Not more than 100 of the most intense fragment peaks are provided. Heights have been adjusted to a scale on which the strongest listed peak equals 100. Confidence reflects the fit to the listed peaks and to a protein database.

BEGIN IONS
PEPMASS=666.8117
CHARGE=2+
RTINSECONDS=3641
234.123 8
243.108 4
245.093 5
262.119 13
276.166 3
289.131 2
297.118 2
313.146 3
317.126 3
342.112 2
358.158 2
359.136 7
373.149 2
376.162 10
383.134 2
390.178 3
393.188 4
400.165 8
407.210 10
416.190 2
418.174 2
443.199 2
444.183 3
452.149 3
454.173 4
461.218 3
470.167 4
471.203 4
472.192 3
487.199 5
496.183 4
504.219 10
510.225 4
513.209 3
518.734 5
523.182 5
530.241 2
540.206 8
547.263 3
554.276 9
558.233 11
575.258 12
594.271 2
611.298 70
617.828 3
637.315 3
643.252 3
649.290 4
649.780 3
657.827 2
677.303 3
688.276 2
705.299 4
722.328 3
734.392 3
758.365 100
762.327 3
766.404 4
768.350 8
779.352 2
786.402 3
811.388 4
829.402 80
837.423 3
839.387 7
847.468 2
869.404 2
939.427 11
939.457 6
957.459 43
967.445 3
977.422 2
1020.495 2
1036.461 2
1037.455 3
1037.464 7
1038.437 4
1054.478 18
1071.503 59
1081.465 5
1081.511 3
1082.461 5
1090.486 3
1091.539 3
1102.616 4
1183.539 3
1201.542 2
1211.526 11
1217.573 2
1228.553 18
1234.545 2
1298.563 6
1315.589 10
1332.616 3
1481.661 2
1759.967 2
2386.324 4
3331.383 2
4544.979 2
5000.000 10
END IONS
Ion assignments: 276.166 (y2); 407.210 (y3); 554.276 (y4); 611.298 (y5); 758.365 (y6); 829.402 (y7); 957.459 (y8); 1071.503 (y9); 262.119 (b2); 376.162 (b3); 504.219 (b4); 575.258 (b5); 722.328 (b6); 779.352 (b7); 390.178 (y3-NH3); 594.271 (y5-NH3); 811.388 (y7-H2O); 939.457 (y8-H2O); 1054.478 (y9-NH3); 1201.542 (y10-NH3); 245.093 (b2-NH3); 359.136 (b3-NH3); 487.199 (b4-NH3); 558.233 (b5-NH3); 705.299 (b6-NH3); 762.327 (b7-NH3); 234.123 (a2); 547.263 (a5); 1332.616 (precursor); 243.108 (int(NQ)); 461.218 (int(FNQA))
Sequence: NFNQAFGFMTR [99%]
PTMs: none; Molecular formula: C60H85N17O16S; Calculated mass: 1331.6081 Da; Explained intensity: 65%; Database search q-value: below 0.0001; Precursor neutral mass: 1331.609 Da; Order taken from the database: N1-F2, T10-R11

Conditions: The sample analysed here came from Adineta vaga. The sample: material: whole animal soluble protein extract. The peptides result from digestion with trypsin. What were the spectra measured on? timsTOF Pro.